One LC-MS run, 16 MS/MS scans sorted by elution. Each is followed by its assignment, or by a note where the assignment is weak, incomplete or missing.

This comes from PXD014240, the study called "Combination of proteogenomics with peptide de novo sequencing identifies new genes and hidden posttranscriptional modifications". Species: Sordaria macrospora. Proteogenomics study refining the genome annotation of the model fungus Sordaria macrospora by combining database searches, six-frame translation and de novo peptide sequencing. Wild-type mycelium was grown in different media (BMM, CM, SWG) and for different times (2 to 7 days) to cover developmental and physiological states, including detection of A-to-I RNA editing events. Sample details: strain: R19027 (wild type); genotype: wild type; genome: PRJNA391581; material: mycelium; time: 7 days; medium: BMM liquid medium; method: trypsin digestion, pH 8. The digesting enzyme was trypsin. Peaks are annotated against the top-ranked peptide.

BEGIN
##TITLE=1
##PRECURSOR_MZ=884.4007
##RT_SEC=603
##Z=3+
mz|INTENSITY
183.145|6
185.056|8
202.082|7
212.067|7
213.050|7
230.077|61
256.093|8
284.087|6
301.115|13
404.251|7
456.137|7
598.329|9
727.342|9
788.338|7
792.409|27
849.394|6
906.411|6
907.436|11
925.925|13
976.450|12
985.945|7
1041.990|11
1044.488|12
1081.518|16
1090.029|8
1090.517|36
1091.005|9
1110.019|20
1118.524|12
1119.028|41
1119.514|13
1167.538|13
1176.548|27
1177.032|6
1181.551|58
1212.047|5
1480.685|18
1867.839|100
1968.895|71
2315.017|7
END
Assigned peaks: 404.251 [y(3)+], 598.329 [y(5)+], 792.409 [y(7)+], 907.436 [y(8)+], 1044.488 [y(9)+], 1181.551 [y(10)+], 1480.685 [y(13)+], 1867.839 [y(17)+], 1968.895 [y(18)+], 1090.029 [y(20)++], 1118.524 [y(21)++], 230.077 [b(2)+], 301.115 [b(3)+], 1110.019 [y(21)-NH3++], 1167.538 [y(22)-NH3++], 212.067 [b(2)-H2O+], 213.050 [b(2)-NH3+], 284.087 [b(3)-NH3+], 456.137 [b(5)-NH3+], 202.082 [a(2)+]
Hits:
  DNAN[Deamidated]GPLTGNTDALDHHDGHGHKEK [tentative, 60%]
  DNANGPLTGN[Deamidated]TDALDHHDGHGHKEK [speculative, 30%]

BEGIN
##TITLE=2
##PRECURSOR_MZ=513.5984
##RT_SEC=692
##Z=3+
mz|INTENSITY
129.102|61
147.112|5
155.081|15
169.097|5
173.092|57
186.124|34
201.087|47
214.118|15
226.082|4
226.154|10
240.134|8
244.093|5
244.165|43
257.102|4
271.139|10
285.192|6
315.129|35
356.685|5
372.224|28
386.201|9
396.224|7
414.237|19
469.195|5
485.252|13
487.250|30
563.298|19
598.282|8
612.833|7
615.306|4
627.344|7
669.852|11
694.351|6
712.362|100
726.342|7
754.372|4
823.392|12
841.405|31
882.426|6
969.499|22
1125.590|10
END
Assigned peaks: 147.112 [y(1)+], 244.165 [y(2)+], 372.224 [y(4)+], 487.250 [y(5)+], 615.306 [y(6)+], 712.362 [y(7)+], 356.685 [y(7)++], 841.405 [y(8)+], 969.499 [y(9)+], 485.252 [y(9)++], 1125.590 [y(11)+], 563.298 [y(11)++], 612.833 [y(12)++], 669.852 [y(13)++], 201.087 [b(2)+], 315.129 [b(3)+], 129.102 [y(1)-H2O+], 226.154 [y(2)-H2O+], 598.282 [y(6)-NH3+], 823.392 [y(8)-H2O+], 173.092 [a(2)+], 169.097 [int. AP], 186.124 [int. NV-CO], 214.118 [int. NV], 226.082 [int. EN-H2O], 244.093 [int. EN], 271.139 [int. NVG], 285.192 [int. GVK], 414.237 [int. GVKE]
Hits:
  AENVGVKEPQN[Deamidated]GAPK [firm, 99%]
Calculated monoisotopic mass: 1537.7736 Da

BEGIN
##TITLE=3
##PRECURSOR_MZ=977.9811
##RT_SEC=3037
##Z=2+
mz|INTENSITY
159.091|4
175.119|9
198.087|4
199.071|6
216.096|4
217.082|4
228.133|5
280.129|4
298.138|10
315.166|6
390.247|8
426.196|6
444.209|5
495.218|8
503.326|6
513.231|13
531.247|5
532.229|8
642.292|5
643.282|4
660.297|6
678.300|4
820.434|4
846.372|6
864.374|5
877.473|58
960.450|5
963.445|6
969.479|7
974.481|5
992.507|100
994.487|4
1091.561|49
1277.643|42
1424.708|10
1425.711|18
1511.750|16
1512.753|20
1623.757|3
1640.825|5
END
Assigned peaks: 175.119 [y(1)+], 390.247 [y(3)+], 503.326 [y(4)+], 877.473 [y(8)+], 992.507 [y(9)+], 1091.561 [y(10)+], 1277.643 [y(11)+], 1424.708 [y(12)+], 1511.750 [y(13)+], 217.082 [b(2)+], 444.209 [b(4)+], 531.247 [b(5)+], 678.300 [b(6)+], 864.374 [b(7)+], 963.445 [b(8)+], 974.481 [y(9)-H2O+], 199.071 [b(2)-H2O+], 298.138 [b(3)-H2O+], 426.196 [b(4)-H2O+], 513.231 [b(5)-H2O+], 660.297 [b(6)-H2O+], 846.372 [b(7)-H2O+], 969.479 [p-NH3++], 198.087 [int. QS-H2O], 216.096 [int. QS], 228.133 [int. VQ], 315.166 [int. SVQ], 159.091 [Imm-W], 1512.753 [y(13)+ M+1]
Hits:
  ESVQSFWVN[Deamidated]GSTEISKR [firm, 99%]
Calculated monoisotopic mass: 1953.9432 Da

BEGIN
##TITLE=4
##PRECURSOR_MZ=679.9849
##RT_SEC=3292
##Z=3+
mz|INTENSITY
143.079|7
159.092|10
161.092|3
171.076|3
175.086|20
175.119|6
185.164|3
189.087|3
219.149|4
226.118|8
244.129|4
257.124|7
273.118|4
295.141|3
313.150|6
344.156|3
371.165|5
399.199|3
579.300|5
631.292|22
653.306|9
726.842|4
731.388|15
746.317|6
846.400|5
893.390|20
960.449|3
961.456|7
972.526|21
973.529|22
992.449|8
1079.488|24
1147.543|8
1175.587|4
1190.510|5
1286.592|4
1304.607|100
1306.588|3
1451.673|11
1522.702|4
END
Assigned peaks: 175.119 [y(1)+], 631.292 [y(4)+], 746.317 [y(5)+], 893.390 [y(6)+], 992.449 [y(7)+], 1079.488 [y(8)+], 1304.607 [y(10)+], 1451.673 [y(11)+], 1522.702 [y(12)+], 143.079 [b(2)+], 244.129 [b(3)+], 1190.510 [y(9)-NH3+], 1286.592 [y(10)-H2O+], 226.118 [b(3)-H2O+], 313.150 [b(4)-H2O+], 161.092 [int. TS-CO], 171.076 [int. TS-H2O], 189.087 [int. TS], 257.124 [int. GQA], 273.118 [int. SGQ], 344.156 [int. SGQA], 159.092 [Imm-W]
Hits:
  AATSGQAFPQSVFDHW[Trp->Kynurenin]ER [good, 85%]
Calculated monoisotopic mass: 2036.9341 Da

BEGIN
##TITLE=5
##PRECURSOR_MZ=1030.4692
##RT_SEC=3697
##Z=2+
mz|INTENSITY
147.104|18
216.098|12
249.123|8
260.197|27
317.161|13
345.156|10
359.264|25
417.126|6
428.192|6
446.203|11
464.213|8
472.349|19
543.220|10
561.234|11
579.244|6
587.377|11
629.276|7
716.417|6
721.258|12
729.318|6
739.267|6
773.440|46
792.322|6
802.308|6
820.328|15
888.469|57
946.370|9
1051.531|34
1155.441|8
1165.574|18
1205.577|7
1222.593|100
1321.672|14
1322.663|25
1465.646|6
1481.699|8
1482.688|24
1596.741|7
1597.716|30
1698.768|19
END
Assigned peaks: 260.197 [y(2)+], 359.264 [y(3)+], 472.349 [y(4)+], 587.377 [y(5)+], 716.417 [y(6)+], 773.440 [y(7)+], 888.469 [y(8)+], 1051.531 [y(9)+], 1165.574 [y(10)+], 1222.593 [y(11)+], 1321.672 [y(12)+], 1481.699 [y(13)+], 216.098 [b(3)+], 464.213 [b(5)+], 579.244 [b(6)+], 739.267 [b(7)+], 1205.577 [y(11)-NH3+], 345.156 [b(4)-H2O+], 446.203 [b(5)-H2O+], 561.234 [b(6)-H2O+], 721.258 [b(7)-H2O+], 820.328 [b(8)-H2O+], 1155.441 [b(11)-NH3+], 249.123 [int. TF], 417.126 [int. N[Deamidated]GED]
Hits:
  GGTFTDC[Carbamidomethyl]VGNYN[Deamidated]GEDIVIK [firm, 99%]
Calculated monoisotopic mass: 2058.9204 Da

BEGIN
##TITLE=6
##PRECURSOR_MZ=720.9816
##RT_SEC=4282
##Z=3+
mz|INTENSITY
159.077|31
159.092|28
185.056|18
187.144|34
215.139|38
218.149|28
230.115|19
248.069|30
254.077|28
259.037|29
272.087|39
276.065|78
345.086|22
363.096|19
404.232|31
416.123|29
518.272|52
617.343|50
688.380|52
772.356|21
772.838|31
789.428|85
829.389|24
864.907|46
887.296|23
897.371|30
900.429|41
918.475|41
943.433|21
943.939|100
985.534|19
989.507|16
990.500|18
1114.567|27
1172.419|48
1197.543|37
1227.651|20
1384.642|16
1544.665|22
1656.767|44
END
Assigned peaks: 218.149 [y(2)+], 404.232 [y(3)+], 518.272 [y(4)+], 617.343 [y(5)+], 688.380 [y(6)+], 789.428 [y(7)+], 918.475 [y(8)+], 989.507 [y(9)+], 1197.543 [y(11)+], 772.356 [y(14)++], 1656.767 [y(15)+], 943.433 [y(18)++], 276.065 [b(2)+], 363.096 [b(3)+], 1172.419 [b(11)+], 345.086 [b(3)-H2O+], 416.123 [b(4)-H2O+], 248.069 [a(2)+], 159.077 [int. SA], 230.115 [int. SAA], 159.092 [Imm-W]
Hits:
  DC[Carbamidomethyl]SAAIC[Carbamidomethyl]SVADAETAVNWAK and a sodium ion in place of a proton (+21.982 Da), position not fixed by the fragments [good, 90%]

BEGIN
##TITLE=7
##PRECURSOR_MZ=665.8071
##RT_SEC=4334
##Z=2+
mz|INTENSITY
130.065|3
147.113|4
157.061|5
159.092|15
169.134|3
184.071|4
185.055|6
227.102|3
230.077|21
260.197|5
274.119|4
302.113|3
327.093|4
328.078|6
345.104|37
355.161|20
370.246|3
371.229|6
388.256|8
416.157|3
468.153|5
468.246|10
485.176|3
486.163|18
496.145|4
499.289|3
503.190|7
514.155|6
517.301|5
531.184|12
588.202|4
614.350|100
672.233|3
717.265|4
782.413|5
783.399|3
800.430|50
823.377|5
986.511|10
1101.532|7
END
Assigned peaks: 147.113 [y(1)+], 260.197 [y(2)+], 388.256 [y(3)+], 517.301 [y(4)+], 614.350 [y(5)+], 800.430 [y(6)+], 986.511 [y(7)+], 1101.532 [y(8)+], 230.077 [b(2)+], 345.104 [b(3)+], 531.184 [b(4)+], 717.265 [b(5)+], 370.246 [y(3)-H2O+], 371.229 [y(3)-NH3+], 499.289 [y(4)-H2O+], 782.413 [y(6)-H2O+], 783.399 [y(6)-NH3+], 327.093 [b(3)-H2O+], 328.078 [b(3)-NH3+], 514.155 [b(4)-NH3+], 503.190 [a(4)+], 227.102 [int. PE], 274.119 [int. DW-CO], 302.113 [int. DW], 355.161 [int. PEQ], 416.157 [int. NDW], 468.246 [int. PEQL], 159.092 [Imm-W]
Hits:
  N[Deamidated]NDWWPEQLK [tentative, 50%]
  NN[Deamidated]DWWPEQLK [tentative, 50%]
These differ only in where the modification sits.

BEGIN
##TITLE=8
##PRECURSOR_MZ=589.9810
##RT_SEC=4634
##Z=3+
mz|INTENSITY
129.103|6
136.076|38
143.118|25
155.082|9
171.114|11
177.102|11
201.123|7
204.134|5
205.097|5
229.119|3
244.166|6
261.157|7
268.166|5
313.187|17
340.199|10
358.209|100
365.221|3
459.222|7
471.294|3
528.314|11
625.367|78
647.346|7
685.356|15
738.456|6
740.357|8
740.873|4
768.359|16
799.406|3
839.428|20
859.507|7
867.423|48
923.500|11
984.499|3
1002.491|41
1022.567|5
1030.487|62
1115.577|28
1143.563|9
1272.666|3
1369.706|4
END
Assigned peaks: no assignments
Hits: unknown

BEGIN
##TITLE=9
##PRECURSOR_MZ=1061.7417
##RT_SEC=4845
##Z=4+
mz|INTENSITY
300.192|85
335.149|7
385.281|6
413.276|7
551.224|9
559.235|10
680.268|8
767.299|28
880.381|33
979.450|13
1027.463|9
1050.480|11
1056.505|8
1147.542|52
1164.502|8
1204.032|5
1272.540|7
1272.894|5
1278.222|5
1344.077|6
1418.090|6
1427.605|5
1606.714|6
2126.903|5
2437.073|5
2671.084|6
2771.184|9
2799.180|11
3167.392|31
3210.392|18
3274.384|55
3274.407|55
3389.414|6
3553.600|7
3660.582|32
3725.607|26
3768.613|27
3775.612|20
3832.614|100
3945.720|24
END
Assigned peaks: 335.149 [y(2)+], 551.224 [y(4)+], 680.268 [y(5)+], 767.299 [y(6)+], 880.381 [y(7)+], 979.450 [y(8)+], 1050.480 [y(9)+], 1147.542 [y(10)+], 300.192 [b(3)+], 413.276 [b(4)+], 385.281 [a(4)+]
Hits:
  SVLIGN[Deamidated]GLTDPLTQYEHYRPM[Oxidation]AC[Carbamidomethyl]GEGGYPAVLSESEC[Carbamidomethyl]R [speculative, 30%]
  SVLIGNGLTDPLTQ[Deamidated]YEHYRPM[Oxidation]AC[Carbamidomethyl]GEGGYPAVLSESEC[Carbamidomethyl]R [speculative, 5%]
These differ only in where the modification sits.

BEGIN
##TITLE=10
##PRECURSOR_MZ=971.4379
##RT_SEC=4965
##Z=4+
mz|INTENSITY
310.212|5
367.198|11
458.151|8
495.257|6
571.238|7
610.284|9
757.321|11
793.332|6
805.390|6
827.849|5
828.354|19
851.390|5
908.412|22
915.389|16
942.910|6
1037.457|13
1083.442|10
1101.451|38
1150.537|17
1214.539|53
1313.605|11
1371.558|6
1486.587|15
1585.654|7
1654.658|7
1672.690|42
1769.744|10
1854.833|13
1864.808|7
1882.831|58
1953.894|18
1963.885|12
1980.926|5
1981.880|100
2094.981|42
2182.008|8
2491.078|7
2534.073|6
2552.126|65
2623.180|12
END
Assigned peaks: 367.198 [y(3)+], 495.257 [y(4)+], 610.284 [y(5)+], 757.321 [y(6)+], 828.354 [y(7)+], 915.389 [y(8)+], 1101.451 [y(10)+], 1214.539 [y(11)+], 1313.605 [y(12)+], 1371.558 [b(11)+], 1486.587 [b(12)+], 1585.654 [b(13)+], 793.332 [b(13)++], 1672.690 [b(14)+], 1769.744 [b(15)+], 1882.831 [b(16)+], 1981.880 [b(17)+], 2094.981 [b(18)+], 2182.008 [b(19)+], 851.390 [y(8)-CH4SO+], 908.412 [y(9)-CH4SO+], 1037.457 [y(10)-CH4SO+], 1083.442 [y(10)-H2O+], 1150.537 [y(11)-CH4SO+], 942.910 [y(18)-NH3++], 827.849 [b(14)-H2O++], 1864.808 [b(16)-H2O+], 1963.885 [b(17)-H2O+], 2552.126 [b(23)-H2O+], 1854.833 [a(16)+], 1953.894 [a(17)+], 310.212 [int. PLV]
Hits:
  C[Pyro-carbamidomethyl]C[Carbamidomethyl]KPGGWIEHYDVSPLVLSDDGTVLEGSAM[Oxidation]DQYGK [tentative, 60%]

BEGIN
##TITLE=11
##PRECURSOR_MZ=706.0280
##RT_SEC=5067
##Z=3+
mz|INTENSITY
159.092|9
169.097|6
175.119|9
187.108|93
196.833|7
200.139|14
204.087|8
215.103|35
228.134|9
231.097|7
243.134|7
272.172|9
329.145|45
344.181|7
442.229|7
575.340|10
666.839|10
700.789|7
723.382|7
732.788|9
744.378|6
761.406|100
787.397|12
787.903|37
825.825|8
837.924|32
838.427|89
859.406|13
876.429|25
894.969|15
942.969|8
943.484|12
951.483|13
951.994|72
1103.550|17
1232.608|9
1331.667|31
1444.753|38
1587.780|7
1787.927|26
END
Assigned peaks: 175.119 [y(1)+], 272.172 [y(2)+], 575.340 [y(4)+], 761.406 [y(6)+], 876.429 [y(7)+], 1103.550 [y(9)+], 1232.608 [y(10)+], 1331.667 [y(11)+], 1444.753 [y(12)+], 787.397 [y(13)++], 837.924 [y(14)++], 1787.927 [y(15)+], 951.483 [y(16)++], 215.103 [b(2)+], 329.145 [b(3)+], 442.229 [b(4)+], 344.181 [y(5)-NH3++], 744.378 [y(6)-NH3+], 859.406 [y(7)-NH3+], 942.969 [y(16)-NH3++], 187.108 [a(2)+], 200.139 [int. NL-CO], 228.134 [int. NL], 231.097 [int. TE], 243.134 [int. EI]
Hits:
  DVNLTEIVENIN[Deamidated]GEFRPR [firm, 99%]
Calculated monoisotopic mass: 2115.0596 Da

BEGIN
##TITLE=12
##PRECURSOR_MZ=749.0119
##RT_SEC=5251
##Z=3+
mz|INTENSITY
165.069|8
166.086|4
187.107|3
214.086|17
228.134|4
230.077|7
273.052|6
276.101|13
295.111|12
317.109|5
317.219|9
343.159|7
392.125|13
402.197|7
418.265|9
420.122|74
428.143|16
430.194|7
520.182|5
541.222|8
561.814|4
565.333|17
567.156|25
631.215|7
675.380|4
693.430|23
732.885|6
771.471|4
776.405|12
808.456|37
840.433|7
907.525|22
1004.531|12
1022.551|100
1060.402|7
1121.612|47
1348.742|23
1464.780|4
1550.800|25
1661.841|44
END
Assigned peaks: 317.219 [y(3)+], 418.265 [y(4)+], 565.333 [y(5)+], 693.430 [y(6)+], 808.456 [y(7)+], 907.525 [y(8)+], 1022.551 [y(9)+], 1121.612 [y(10)+], 1348.742 [y(13)+], 1550.800 [y(15)+], 273.052 [b(2)+], 420.122 [b(3)+], 567.156 [b(4)+], 1004.531 [y(9)-H2O+], 1661.841 [y(16)-NH3+], 631.215 [b(5)-CH4SO+], 1060.402 [b(10)-CH4SO+], 392.125 [a(3)+], 228.134 [int. GGL], 230.077 [int. DGG], 276.101 [int. M[Oxidation]Q], 295.111 [int. FM[Oxidation]], 317.109 [int. SDGG], 343.159 [int. DGGL]
Hits:
  C[Pyro-carbamidomethyl]EFM[Oxidation]QSDGGLVDVDKFTGLK [fair, 75%]

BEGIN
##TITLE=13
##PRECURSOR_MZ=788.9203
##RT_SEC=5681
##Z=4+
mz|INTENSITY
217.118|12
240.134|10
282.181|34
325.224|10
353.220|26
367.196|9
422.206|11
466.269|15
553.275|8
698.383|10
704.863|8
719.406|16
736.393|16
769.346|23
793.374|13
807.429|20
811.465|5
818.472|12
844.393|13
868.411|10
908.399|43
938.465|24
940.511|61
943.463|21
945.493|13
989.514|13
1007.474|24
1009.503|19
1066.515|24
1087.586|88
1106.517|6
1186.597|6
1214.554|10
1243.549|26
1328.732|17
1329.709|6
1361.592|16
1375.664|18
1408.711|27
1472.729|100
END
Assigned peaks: 422.206 [y(3)+], 793.374 [y(6)+], 908.399 [y(7)+], 1007.474 [y(8)+], 1375.664 [y(12)+], 1472.729 [y(13)+], 698.383 [b(7)+], 811.465 [b(8)+], 940.511 [b(9)+], 1087.586 [b(10)+], 1328.732 [b(13)+], 240.134 [int. AAP], 282.181 [int. PAL], 353.220 [int. APAL], 367.196 [int. APPT], 466.269 [int. PPTAV]
Hits:
  KLVGN[Deamidated]NALEFVAAPALAPPTAVVDEELM[Oxidation]QK [tentative, 45%]
  KLVGNN[Deamidated]ALEFVAAPALAPPTAVVDEELM[Oxidation]QK [tentative, 40%]
These differ only in where the modification sits.

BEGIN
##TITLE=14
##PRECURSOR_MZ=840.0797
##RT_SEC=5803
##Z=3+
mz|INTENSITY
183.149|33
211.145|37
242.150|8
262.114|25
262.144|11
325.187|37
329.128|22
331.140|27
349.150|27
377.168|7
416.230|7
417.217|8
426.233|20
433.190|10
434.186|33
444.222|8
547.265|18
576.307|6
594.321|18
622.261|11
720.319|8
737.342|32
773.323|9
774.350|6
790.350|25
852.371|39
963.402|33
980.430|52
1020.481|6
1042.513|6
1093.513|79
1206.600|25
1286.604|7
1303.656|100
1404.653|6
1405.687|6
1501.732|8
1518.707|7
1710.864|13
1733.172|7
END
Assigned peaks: 262.144 [y(2)+], 377.168 [y(3)+], 434.186 [y(4)+], 547.265 [y(5)+], 737.342 [y(6)+], 852.371 [y(7)+], 980.430 [y(8)+], 1093.513 [y(9)+], 1206.600 [y(10)+], 1303.656 [y(11)+], 262.114 [b(2)+], 349.150 [b(3)+], 622.261 [b(5)+], 790.350 [b(7)+], 720.319 [y(6)-NH3+], 963.402 [y(8)-NH3+], 1286.604 [y(11)-NH3+], 1501.732 [y(13)-NH3+], 1710.864 [y(15)-H2O+], 1020.481 [y(18)-NH3++], 331.140 [b(3)-H2O+], 444.222 [b(4)-H2O+], 773.323 [b(7)-NH3+], 183.149 [int. PL-CO], 211.145 [int. PL], 242.150 [int. LQ], 325.187 [int. PLN], 329.128 [int. C[Carbamidomethyl]PA], 426.233 [int. PLNT], 594.321 [int. PAPLNT]
Hits:
  FNSLC[Carbamidomethyl]PAPLNTPLLQDW[Trp->Kynurenin]LGDDK [good, 90%]
Calculated monoisotopic mass: 2517.2210 Da

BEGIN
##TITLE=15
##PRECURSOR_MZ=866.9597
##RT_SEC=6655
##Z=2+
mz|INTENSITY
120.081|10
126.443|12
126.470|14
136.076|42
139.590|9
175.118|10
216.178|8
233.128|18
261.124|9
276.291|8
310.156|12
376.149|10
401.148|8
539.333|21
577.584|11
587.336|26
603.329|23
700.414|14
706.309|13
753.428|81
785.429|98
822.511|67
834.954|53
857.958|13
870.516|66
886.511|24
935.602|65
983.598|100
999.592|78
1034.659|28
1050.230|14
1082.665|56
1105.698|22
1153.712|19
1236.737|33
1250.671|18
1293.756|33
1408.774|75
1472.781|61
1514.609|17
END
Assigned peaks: 175.118 [y(1)+], 587.336 [y(5)+], 700.414 [y(6)+], 870.516 [y(8)+], 983.598 [y(9)+], 1082.665 [y(10)+], 1153.712 [y(11)+], 1472.781 [y(14)+], 785.429 [y(15)++], 261.124 [b(2)+], 376.149 [b(3)+], 1236.737 [y(12)-CH4SO+], 1293.756 [y(13)-CH4SO+], 753.428 [y(15)-CH4SO++], 233.128 [a(2)+], 834.954 [p-CH4SO++], 857.958 [p-H2O++], 136.076 [Imm-Y]
Hits:
  YPN[Deamidated]GM[Oxidation]AVLGLLPLAMR [firm, 99%]
Calculated monoisotopic mass: 1731.9052 Da

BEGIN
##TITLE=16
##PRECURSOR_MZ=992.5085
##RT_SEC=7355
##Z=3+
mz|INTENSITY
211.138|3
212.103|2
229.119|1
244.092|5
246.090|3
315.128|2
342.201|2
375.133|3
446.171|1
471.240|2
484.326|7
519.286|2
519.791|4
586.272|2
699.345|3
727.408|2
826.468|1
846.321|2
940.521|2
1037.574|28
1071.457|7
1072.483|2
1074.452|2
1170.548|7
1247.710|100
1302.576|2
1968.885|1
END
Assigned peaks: 484.326 [y(4)+], 727.408 [y(6)+], 826.468 [y(7)+], 940.521 [y(8)+], 1037.574 [y(9)+], 519.286 [y(9)++], 1247.710 [y(11)+], 229.119 [b(2)+], 342.201 [b(3)+], 471.240 [b(4)+], 586.272 [b(5)+], 699.345 [b(6)+], 1170.548 [b(11)+], 212.103 [int. PN], 244.092 [int. NE], 246.090 [int. MN], 315.128 [int. NEA], 375.133 [int. MNE], 446.171 [int. MNEA]
Hits:
  N[Deamidated]LIEDLGDEAVMNEAIPLPNVNEPVLR [good, 85%]
Calculated monoisotopic mass: 2974.4958 Da